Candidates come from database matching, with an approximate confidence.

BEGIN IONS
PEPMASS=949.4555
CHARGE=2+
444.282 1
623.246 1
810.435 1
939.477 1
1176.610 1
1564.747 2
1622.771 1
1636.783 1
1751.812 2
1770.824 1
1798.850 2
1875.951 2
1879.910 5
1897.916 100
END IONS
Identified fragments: no assignments
Assignment: no reliable match
Precursor neutral mass: 1896.896 Da

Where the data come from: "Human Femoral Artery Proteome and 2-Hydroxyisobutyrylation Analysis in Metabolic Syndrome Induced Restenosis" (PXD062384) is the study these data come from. The sample was taken from Homo sapiens. Protease used: trypsin. Analysis was carried out on timsTOF Pro. Note that fragments of known charge are reported as if singly charged.